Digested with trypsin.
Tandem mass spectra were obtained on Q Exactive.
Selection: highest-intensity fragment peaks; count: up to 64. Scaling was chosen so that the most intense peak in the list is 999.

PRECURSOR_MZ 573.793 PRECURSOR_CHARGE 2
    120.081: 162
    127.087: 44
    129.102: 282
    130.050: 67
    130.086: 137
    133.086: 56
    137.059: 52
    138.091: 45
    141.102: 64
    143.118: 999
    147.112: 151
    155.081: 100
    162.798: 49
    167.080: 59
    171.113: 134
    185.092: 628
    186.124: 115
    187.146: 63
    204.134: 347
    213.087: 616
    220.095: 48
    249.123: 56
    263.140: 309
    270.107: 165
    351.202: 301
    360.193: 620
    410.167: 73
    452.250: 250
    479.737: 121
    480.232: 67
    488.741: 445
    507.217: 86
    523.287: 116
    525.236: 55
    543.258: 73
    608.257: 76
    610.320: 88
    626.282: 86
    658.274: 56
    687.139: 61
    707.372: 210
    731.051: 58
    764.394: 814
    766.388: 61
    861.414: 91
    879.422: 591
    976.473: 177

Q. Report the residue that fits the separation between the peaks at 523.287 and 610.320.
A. Observed 87.033, residue mass 87.032, matched to serine (S).

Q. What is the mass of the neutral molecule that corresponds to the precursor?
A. Subtract 1.00728 from the m/z and multiply the result by 2: 1145.571 Da.

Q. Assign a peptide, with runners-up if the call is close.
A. GIPDGPSATFGK (confidence 0.99)

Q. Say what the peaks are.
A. 143.118 a_2; 764.394 y_8; 185.092 int PS; 213.087 int PD; 879.422 y_9; 488.741 y_10++; 204.134 y_2; 351.202 y_3; 129.102 y_1-H2O; 452.250 y_4; 707.372 y_7; 976.473 y_10; 270.107 int PDG; 120.081 imm F; 147.112 y_1; 130.086 y_1-NH3; 171.113 b_2; 479.737 y_10-H2O++; 523.287 y_5; 186.124 y_2-H2O; 155.081 int GP; 861.414 y_9-H2O; 610.320 y_6; 480.232 y_10-NH3++; 167.080 int PS-H2O; 249.123 int TF; 127.087 int GP-CO